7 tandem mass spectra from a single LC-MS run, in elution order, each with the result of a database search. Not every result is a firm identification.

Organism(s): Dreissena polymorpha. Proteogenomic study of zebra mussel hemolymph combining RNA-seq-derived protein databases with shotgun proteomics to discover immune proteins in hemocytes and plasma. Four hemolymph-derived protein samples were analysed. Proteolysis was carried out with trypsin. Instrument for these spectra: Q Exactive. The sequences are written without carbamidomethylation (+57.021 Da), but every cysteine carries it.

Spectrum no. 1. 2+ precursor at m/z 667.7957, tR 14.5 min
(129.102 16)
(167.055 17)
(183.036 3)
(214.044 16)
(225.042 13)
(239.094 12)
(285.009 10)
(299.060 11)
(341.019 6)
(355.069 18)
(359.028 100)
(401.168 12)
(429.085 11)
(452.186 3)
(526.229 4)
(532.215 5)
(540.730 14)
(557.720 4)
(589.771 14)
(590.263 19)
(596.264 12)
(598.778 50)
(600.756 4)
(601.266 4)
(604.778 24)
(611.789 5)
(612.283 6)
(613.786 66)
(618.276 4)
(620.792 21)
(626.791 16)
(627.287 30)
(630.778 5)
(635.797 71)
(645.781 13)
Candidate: no peptide assigned
Precursor neutral mass: 1333.577 Da

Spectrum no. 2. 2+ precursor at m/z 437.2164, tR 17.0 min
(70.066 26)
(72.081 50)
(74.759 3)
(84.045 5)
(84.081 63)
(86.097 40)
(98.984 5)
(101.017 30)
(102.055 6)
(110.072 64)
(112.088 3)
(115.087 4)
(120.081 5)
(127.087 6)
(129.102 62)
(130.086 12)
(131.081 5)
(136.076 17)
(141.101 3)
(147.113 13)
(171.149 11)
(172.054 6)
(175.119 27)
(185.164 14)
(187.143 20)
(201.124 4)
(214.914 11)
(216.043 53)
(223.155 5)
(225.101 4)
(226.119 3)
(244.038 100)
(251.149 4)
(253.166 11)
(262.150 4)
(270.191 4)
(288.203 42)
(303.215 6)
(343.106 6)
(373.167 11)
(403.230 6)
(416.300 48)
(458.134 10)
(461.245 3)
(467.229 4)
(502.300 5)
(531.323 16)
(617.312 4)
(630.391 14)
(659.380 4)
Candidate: (pyro)-QACDLKR
Match probability: 45%
Precursor neutral mass: 872.418 Da
Peak annotations: imm(K-NH3) (84.081); y3+ (416.300); imm(L/I) (86.097); y1+ (175.119); y4+ (531.323); b4+ (458.134); b3+ (343.106); y2+ (303.215); a1+ (84.045); imm(R-NH3) (112.088)

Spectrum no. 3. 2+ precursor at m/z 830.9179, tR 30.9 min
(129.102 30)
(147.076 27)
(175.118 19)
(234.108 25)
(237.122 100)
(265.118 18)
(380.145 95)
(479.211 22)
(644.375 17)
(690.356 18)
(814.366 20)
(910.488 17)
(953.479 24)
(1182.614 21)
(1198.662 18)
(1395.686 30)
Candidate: TYDVINKHQVGATSQ
Match probability: 90%
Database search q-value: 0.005 | Precursor neutral mass: 1659.821 Da
Peak annotations: a2+ (237.122); b3+ (380.145); y1+ (147.076); y2+ (234.108); b8-H2O+ (953.479); b4+ (479.211); y11+ (1182.614); b2+ (265.118); y13-NH3++ (690.356)

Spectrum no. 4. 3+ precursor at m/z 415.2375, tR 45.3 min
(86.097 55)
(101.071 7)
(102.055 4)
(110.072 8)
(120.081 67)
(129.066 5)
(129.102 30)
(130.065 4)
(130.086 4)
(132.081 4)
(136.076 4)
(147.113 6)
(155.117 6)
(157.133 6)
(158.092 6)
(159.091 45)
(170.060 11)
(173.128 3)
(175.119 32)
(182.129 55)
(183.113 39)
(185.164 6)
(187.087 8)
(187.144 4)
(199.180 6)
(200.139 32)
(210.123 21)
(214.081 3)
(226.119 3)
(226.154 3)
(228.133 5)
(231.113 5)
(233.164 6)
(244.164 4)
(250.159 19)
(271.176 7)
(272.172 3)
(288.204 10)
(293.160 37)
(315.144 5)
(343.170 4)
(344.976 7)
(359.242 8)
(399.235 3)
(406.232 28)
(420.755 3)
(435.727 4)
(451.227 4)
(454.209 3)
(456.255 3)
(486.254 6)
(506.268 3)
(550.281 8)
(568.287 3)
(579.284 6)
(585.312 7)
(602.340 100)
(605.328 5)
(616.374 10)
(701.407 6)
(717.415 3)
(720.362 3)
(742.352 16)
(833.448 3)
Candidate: not identified
Precursor neutral mass: 1242.691 Da

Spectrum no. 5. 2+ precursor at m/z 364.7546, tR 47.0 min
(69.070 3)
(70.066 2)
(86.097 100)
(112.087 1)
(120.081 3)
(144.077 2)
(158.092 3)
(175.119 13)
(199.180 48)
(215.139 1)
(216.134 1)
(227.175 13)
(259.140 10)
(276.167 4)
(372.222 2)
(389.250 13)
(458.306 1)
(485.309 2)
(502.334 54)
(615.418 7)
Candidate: LLIKGGK
Match probability: 60%
Precursor neutral mass: 727.495 Da
Peak annotations: imm(L/I) (86.097); y5+ (502.334); a2+ (199.180); b2+ (227.175); y4+ (389.250); y6+ (615.418); y4-NH3+ (372.222); y5-NH3+ (485.309)

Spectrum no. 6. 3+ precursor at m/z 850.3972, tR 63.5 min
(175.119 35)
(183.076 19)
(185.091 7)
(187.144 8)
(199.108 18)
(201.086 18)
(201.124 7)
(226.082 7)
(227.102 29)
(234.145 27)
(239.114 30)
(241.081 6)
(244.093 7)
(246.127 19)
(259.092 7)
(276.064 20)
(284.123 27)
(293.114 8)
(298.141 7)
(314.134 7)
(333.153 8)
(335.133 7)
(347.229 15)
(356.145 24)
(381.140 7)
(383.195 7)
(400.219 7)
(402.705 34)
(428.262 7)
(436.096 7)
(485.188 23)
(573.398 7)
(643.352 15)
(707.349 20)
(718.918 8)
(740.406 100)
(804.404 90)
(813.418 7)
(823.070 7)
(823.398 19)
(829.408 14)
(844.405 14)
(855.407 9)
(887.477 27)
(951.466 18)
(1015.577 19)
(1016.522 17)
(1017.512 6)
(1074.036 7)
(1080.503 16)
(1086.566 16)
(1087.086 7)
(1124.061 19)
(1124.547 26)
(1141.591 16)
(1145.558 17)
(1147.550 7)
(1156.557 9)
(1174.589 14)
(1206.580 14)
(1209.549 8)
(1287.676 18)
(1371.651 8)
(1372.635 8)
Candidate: no reliable match
Precursor neutral mass: 2548.170 Da

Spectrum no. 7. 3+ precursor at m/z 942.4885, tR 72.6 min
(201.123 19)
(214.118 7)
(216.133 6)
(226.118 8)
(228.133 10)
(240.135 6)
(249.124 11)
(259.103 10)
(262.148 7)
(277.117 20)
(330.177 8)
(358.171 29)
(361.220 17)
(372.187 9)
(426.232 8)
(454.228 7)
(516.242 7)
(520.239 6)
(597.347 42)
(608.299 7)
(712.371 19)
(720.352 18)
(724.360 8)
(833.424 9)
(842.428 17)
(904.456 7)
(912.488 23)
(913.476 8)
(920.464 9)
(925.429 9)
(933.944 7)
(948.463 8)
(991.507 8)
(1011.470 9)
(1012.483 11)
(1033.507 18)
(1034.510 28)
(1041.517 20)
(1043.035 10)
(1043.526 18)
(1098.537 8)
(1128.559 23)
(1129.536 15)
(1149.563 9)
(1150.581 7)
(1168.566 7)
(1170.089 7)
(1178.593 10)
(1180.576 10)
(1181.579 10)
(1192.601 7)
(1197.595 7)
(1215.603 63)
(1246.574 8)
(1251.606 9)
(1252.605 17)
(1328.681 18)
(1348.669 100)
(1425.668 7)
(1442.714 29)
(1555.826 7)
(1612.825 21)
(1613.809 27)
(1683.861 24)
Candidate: no reliable match
Precursor neutral mass: 2824.444 Da